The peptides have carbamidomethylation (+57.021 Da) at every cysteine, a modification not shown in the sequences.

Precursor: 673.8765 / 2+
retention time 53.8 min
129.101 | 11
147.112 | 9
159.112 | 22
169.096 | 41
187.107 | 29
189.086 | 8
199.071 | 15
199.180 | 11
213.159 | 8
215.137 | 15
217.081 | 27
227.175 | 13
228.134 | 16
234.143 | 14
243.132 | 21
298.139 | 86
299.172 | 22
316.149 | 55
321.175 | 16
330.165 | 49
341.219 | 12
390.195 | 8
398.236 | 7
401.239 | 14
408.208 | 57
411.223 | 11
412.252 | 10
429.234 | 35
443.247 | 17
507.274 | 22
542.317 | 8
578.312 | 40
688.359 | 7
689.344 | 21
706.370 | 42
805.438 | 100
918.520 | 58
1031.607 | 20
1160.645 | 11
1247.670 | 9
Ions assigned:
- 147.112: y1
- 234.143: y2
- 321.175: y3
- 408.208: y4
- 507.274: y5
- 578.312: y6
- 706.370: y7
- 805.438: y8
- 918.520: y9
- 1031.607: y10
- 1160.645: y11
- 1247.670: y12
- 187.107: b2
- 316.149: b3
- 429.234: b4
- 542.317: b5
- 129.101: y1-H2O
- 390.195: y4-H2O
- 688.359: y7-H2O
- 689.344: y7-NH3
- 169.096: b2-H2O
- 298.139: b3-H2O
- 411.223: b4-H2O
- 159.112: a2
- 401.239: a4
- 189.086: int. SE-CO
- 199.071: int. SE-H2O
- 199.180: int. LI-CO
- 213.159: int. IV
- 215.137: int. EL-CO
- 217.081: int. SE
- 227.175: int. LI
- 228.134: int. VQ
- 243.132: int. EL
- 299.172: int. VQA
- 330.165: int. SEL
- 341.219: int. IVQ
- 398.236: int. VQAV
- 412.252: int. IVQA
- 443.247: int. SELI
Sequence: VSELIVQAVSSSK
Estimated confidence: 99%
Mods: none
Molecular formula: C58H103N15O21
Monoisotopic mass: 1345.7453 Da
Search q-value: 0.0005
From protein: Histone H1.1 (H1-1, P43275)
Taxon: Mus musculus
Measured neutral mass: 1345.738 Da

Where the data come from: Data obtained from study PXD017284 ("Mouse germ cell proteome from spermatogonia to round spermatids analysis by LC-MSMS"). This one is from Mus musculus. Sample details: material: male germ cells; fraction: fraction 5. Digest: trypsin. The fragmentation method was HCD, and the measurements were made on Q Exactive HF.